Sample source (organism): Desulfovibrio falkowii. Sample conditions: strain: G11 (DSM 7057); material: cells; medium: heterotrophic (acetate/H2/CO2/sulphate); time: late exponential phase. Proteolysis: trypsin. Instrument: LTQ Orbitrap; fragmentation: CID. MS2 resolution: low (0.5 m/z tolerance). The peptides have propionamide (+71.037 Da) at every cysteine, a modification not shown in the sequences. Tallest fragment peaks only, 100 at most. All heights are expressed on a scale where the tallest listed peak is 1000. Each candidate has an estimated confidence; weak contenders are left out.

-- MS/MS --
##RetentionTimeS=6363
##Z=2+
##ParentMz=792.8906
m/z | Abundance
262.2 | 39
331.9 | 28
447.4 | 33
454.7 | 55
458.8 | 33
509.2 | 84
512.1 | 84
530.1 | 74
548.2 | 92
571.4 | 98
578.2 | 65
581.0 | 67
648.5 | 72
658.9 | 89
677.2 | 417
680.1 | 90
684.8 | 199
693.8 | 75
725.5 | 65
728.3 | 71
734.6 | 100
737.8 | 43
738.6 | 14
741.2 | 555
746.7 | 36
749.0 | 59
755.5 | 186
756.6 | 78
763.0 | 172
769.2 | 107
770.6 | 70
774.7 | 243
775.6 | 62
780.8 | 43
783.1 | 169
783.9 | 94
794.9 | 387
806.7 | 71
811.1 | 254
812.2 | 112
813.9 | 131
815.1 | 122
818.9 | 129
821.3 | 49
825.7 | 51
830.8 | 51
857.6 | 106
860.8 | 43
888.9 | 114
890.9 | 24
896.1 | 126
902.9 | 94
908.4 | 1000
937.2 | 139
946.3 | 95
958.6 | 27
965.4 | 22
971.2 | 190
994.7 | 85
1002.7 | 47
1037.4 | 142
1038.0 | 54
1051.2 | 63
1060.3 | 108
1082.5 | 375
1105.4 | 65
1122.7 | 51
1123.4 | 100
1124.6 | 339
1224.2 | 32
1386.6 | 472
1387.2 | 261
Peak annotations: 262.2 = y2, 648.5 = y5, 811.1 = y6, 908.4 = y7, 454.7 = y7(2+), 1037.4 = y8, 1124.6 = y9, 1386.6 = y11, 693.8 = y11(2+), 548.2 = b5, 677.2 = b6, 937.2 = b8, 1123.4 = b9, 684.8 = y11-18(2+), 530.1 = b5-18, 1105.4 = b9-18, 783.9 = prec-18(2+), 812.2 = y6 iso1
Peptide candidates:
#1 VVDFSEPYWTVSR: 0.99
Modifications: none | Elemental formula: C74H105N17O22 | Theoretical neutral mass: 1583.7620 Da | Error: +2.9 ppm | Matched intensity: 40% | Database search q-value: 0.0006 | Protein: ABC transporter substrate-binding protein (Defa_04420, A0ABQ0E5D5) | Position in protein: 100-112 | Species: Desulfovibrio falkowii | Precursor neutral mass: 1583.767 Da | Order taken from the database: D3-F4, T10-V11, S12-R13